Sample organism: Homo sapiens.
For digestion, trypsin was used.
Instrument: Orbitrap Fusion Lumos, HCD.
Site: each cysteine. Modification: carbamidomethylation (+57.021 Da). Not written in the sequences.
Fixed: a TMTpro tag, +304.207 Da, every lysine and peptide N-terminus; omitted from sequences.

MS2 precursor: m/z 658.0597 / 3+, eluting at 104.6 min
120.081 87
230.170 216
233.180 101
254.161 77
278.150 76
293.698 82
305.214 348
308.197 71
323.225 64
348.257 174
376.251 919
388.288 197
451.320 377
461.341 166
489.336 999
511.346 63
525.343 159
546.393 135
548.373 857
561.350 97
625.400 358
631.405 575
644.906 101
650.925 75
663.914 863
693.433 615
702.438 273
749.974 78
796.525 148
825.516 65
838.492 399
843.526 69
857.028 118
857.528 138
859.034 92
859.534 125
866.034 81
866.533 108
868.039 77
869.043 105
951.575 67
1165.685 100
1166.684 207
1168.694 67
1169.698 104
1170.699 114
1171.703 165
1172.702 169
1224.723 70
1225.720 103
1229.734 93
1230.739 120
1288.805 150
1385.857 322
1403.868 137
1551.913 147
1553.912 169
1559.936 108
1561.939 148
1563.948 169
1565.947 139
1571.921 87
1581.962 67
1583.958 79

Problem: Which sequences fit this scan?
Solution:
1. ALPPLPRPPT(+79.97)PK (secure)

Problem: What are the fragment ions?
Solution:
451.320	y1
548.373	y2
376.251	b1
489.336	b2
796.525	b5
525.343	b7++
631.405	y3-H3PO4
825.516	y5-H3PO4
1288.805	y9-H3PO4
644.906	y9-H3PO4++
1385.857	y10-H3PO4
693.433	y10-H3PO4++
749.974	y11-H3PO4++
663.914	b10-H3PO4++
348.257	a1
461.341	a2
625.400	p-H3PO4+++
254.161	internal-PR
308.197	internal-LPP
561.350	internal-PPLPR
305.214	whole tag

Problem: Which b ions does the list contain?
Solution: b1, b2, b5 and b7.